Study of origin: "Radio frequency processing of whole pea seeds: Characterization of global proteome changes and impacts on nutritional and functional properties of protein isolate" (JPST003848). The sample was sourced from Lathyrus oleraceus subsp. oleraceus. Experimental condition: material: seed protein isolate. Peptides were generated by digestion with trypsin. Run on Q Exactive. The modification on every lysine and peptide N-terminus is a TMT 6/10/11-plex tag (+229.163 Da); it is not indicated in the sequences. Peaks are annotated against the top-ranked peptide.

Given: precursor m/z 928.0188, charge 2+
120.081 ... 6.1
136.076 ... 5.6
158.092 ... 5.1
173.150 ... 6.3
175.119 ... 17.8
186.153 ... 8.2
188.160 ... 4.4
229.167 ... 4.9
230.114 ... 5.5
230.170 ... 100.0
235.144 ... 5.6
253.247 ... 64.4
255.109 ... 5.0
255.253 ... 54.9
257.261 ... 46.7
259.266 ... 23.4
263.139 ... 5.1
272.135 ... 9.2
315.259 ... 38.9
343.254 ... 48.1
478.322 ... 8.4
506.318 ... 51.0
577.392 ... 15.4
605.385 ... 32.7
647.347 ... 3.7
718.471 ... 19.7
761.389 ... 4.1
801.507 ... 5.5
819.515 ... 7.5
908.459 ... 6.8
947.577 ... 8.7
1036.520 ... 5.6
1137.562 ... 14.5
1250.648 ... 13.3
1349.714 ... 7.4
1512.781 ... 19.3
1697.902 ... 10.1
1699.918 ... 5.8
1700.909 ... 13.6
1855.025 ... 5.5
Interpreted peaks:
* 120.081 = imm F
* 136.076 = imm Y
* 158.092 = y1-NH3
* 175.119 = y1
* 230.114 = TQ internal
* 230.170 = cleaved tag
* 235.144 = YV-CO internal
* 263.139 = YV internal
* 272.135 = y2-NH3
* 315.259 = a1
* 343.254 = b1
* 478.322 = a2
* 506.318 = b2
* 577.392 = a3
* 605.385 = b3
* 647.347 = y6
* 718.471 = b4
* 761.389 = y7
* 801.507 = b5-H2O
* 819.515 = b5
* 908.459 = y8
* 947.577 = b6
* 1036.520 = y9
* 1137.562 = y10
* 1250.648 = y11
* 1349.714 = y12
* 1512.781 = y13
* 1855.025 = precursor
Assignment: IYVLTQFNSASLNR
Reliability: 99%
Mods: only the fixed ones
Theoretical neutral mass: 1854.0202 Da
Mass error: +1.5 ppm
Matched intensity: 66%
Measured neutral mass: 1854.023 Da
Residues whose order the peaks leave open: S9-N13